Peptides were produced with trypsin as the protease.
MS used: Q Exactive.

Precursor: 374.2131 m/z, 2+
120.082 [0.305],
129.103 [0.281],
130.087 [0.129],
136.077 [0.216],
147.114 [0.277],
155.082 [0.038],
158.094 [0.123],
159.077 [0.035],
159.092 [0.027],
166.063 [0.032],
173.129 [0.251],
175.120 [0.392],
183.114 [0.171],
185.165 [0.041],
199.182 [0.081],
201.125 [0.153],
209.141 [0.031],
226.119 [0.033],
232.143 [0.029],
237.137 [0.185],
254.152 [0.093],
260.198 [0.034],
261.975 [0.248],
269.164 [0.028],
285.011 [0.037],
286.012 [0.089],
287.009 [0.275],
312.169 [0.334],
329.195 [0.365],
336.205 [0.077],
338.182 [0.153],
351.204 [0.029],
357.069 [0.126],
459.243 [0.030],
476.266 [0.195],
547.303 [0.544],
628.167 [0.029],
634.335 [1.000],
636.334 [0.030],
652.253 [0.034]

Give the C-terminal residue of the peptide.
Arginine, symbol R.

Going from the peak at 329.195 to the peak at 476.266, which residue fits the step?
The separation is 147.071, consistent with phenylalanine (F) at residue mass 147.068.

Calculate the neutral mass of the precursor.
M = (m/z − 1.00728) × 2 = 746.412 Da.

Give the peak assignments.
120.08 (immonium F), 155.08 (int(PG)), 158.09 (y(1)-NH3), 159.08 (int(SA)), 173.13 (a(2)), 175.12 (y(1)), 183.11 (b(2)-H2O), 201.13 (b(2)), 232.14 (y(2)), 254.15 (b(3)-H2O), 312.17 (y(3)-NH3), 329.20 (y(3)), 459.24 (y(4)-NH3), 476.27 (y(4)), 547.30 (y(5)), 634.34 (y(6))

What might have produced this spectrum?
ISAFPGR
Probability correct: 99%

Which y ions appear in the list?
y1, y2, y3, y4, y5 and y6.

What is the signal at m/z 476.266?
At m/z 476.266 the ion is y(4), which denotes the last 4 residues (FPGR), charge 1+.

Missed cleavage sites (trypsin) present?
Count: 0.

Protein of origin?
HXXXD-type acyl-transferase family protein (A0MES7), residues 443 to 449; the same sequence is also encoded elsewhere (other genes: 3).